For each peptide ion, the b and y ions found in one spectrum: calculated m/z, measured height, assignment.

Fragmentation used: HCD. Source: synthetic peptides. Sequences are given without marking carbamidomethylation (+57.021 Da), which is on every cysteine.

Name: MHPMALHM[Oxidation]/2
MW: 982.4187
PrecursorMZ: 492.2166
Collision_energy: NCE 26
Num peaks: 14
166.053 8 y(1)
269.107 83 b(2)
303.112 7 y(2)
358.167 3 y(6)^2
366.159 1 b(3)
409.694 2 b(7)^2
416.196 2 y(3)
426.696 9 y(7)^2
487.233 3 y(4)
568.237 1 b(5)
618.274 2 y(5)
681.321 3 b(6)
715.327 100 y(6)
852.385 1 y(7)

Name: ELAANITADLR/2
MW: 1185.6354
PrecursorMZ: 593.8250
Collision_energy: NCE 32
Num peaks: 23
175.119 11 y(1)
243.134 42 b(2)
288.203 94 y(2)
314.171 23 b(3)
344.703 1 y(6)^2
385.208 5 b(4)
401.725 1 y(7)^2
403.230 9 y(3)
437.243 1 y(8)^2
472.762 1 y(9)^2
474.267 24 y(4)
499.251 5 b(5)
529.304 1 y(10)^2
575.315 100 y(5)
612.335 2 b(6)
688.399 38 y(6)
713.383 1 b(7)
784.420 1 b(8)
802.442 55 y(7)
873.479 39 y(8)
899.447 1 b(9)
944.516 51 y(9)
1057.600 1 y(10)

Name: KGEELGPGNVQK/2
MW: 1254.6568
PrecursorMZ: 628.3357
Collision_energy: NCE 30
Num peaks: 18
147.113 90 y(1)
186.124 12 b(2)
275.171 50 y(2)
315.166 50 b(3)
441.719 13 b(9)^2
444.209 28 b(4)
491.254 24 b(10)^2
557.293 51 b(5)
614.314 30 b(6)
642.357 40 y(6)
699.378 100 y(7)
812.462 42 y(8)
882.432 48 b(9)
941.505 22 y(9)
981.500 61 b(10)
1070.548 14 y(10)
1109.559 35 b(11)
1127.569 54 y(11)

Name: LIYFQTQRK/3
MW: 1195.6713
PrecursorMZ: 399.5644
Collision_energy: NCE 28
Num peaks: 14
147.113 3 y(1)
227.175 10 b(2)
266.664 1 y(4)^2
303.214 3 y(2)
330.693 9 y(5)^2
390.239 1 b(3)
404.227 44 y(6)^2
431.272 7 y(3)
485.759 100 y(7)^2
532.320 35 y(4)
542.301 24 y(8)^2
660.379 59 y(5)
807.447 32 y(6)
970.510 5 y(7)

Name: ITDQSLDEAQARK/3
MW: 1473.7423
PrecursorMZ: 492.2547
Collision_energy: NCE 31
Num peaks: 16
147.113 25 y(1)
215.139 19 b(2)
351.698 4 y(6)^2
374.251 9 y(3)
409.212 4 y(7)^2
458.225 5 b(4)
502.310 5 y(4)
509.270 22 y(9)^2
545.257 7 b(5)
573.299 24 y(10)^2
630.813 65 y(11)^2
681.336 100 y(12)^2
702.389 17 y(6)
817.416 23 y(7)
930.500 7 y(8)
1017.532 14 y(9)

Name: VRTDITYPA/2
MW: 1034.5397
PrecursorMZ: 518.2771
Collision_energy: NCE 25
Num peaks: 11
187.108 94 y(2)
256.177 1 b(2)
343.695 1 b(6)^2
350.171 6 y(3)
425.227 1 b(7)^2
451.219 1 y(4)
472.251 1 b(4)
473.753 1 b(8)^2
585.336 3 b(5)
686.383 15 b(6)
849.446 100 b(7)

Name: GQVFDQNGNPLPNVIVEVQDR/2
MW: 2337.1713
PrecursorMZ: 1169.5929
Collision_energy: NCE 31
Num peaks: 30
175.119 13 y(1)
186.087 19 b(2)
285.156 17 b(3)
290.146 7 y(2)
418.204 19 y(3)
432.224 3 b(4)
517.273 19 y(4)
547.251 4 b(5)
584.820 2 y(10)^2
646.315 28 y(5)
675.310 5 b(6)
689.888 2 y(12)^2
745.384 30 y(6)
789.353 3 b(7)
846.374 4 b(8)
858.468 28 y(7)
957.536 7 y(8)
960.417 7 b(9)
1057.470 1 b(10)
1071.579 5 y(9)
1168.632 100 y(10)
1281.716 5 y(11)
1378.769 93 y(12)
1480.718 1 b(14)
1492.812 7 y(13)
1549.833 13 y(14)
1593.802 1 b(15)
1663.876 8 y(15)
1791.935 1 y(16)
1906.962 2 y(17)